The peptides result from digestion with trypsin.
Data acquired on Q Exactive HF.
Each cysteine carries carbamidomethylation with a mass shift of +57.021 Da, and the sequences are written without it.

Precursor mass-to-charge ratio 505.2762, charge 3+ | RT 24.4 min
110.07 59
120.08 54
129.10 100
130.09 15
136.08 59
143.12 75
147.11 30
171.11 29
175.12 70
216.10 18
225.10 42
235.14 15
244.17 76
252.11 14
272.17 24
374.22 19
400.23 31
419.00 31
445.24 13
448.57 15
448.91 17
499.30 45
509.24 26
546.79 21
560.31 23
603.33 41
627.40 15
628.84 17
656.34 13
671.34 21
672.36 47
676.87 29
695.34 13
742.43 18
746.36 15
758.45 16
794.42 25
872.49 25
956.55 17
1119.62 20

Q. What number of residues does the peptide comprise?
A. Its length is 13 residues.

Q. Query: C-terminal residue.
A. Arginine (R).

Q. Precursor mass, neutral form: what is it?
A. Evaluating 3 × (m/z − 1.00728) gives 1512.807 Da.

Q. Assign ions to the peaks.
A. y1 +R (175.12) | y2 +P (272.17) | y3 +Q (400.23) | y4 +V (499.30) | y5 +K (627.40) | y6 +D (742.43) | y8 +TL (956.55) | y9 +Y (1119.62) | y9^2+ (560.31) | y10^2+ +H (628.84) | y11^2+ +S (672.36) | y11^3+ (448.57) | b2 +AV (171.11) | a2 (143.12) | internal-SH (225.10) | Imm-H (110.07) | Imm-Y (136.08) | y11^3+ 13C (448.91)

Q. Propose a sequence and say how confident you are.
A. AVSHYTLDKVQPR - confident